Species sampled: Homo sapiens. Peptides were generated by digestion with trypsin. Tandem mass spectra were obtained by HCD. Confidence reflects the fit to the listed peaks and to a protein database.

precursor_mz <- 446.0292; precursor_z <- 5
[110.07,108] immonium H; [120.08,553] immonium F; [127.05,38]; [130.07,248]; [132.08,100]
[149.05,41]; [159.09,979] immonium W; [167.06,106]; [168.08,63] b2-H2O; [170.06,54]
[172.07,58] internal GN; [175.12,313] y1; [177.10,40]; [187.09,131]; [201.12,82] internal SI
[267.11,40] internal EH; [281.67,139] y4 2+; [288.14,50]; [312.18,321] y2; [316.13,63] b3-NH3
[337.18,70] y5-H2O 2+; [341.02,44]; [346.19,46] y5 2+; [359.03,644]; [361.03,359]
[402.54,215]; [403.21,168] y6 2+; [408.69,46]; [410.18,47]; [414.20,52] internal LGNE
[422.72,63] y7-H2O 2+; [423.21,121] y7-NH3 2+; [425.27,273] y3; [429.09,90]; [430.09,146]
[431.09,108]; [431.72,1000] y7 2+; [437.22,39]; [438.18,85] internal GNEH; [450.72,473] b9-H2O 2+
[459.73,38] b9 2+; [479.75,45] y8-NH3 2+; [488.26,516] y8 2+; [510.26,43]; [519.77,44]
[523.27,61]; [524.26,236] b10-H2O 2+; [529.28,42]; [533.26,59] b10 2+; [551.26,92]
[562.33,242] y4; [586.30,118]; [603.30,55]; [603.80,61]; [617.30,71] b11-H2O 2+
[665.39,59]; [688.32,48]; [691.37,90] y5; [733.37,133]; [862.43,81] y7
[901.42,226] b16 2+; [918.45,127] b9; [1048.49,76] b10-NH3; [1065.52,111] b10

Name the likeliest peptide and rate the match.
1) QGFGSIRGDFWLGNEHIHR (prob. 99%)

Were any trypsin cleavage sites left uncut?
1 (after R7).

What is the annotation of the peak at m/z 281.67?
Peak at m/z 281.67, assigned y4 2+: the last 4 residues (HIHR), charge 2+.

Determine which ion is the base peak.
m/z 431.72 corresponds to y7 2+, i.e. the last 7 residues (GNEHIHR), charge 2+.